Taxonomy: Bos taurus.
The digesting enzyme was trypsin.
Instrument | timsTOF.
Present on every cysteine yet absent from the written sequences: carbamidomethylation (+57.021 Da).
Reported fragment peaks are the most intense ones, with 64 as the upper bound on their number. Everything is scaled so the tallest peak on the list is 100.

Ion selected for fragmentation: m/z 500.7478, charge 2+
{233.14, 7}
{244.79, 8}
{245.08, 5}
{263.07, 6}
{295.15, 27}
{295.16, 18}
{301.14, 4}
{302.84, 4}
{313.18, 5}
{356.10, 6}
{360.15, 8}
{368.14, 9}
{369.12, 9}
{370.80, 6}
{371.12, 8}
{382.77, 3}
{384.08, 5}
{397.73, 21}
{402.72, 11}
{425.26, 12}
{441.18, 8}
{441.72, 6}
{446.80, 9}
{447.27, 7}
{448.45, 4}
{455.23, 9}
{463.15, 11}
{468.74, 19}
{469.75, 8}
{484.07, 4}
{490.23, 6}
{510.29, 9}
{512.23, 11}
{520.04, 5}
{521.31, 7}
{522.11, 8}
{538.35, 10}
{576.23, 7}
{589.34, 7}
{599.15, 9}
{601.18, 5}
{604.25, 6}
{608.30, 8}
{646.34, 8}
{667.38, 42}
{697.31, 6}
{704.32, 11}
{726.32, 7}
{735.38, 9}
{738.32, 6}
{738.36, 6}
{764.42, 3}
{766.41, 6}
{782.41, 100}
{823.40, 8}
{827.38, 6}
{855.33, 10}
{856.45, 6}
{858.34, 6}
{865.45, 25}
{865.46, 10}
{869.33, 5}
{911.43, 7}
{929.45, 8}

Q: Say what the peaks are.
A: 295.15 y2-NH3; 425.26 y3; 463.15 b4; 512.23 b5-CH4SO; 521.31 y4-NH3; 538.35 y4; 576.23 b5; 667.38 y5; 764.42 y6-H2O; 782.41 y6; 865.45 y7-CH4SO; 911.43 y7-H2O; 929.45 y7

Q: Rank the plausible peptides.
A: AM[+15.9949]DELLHR (99%)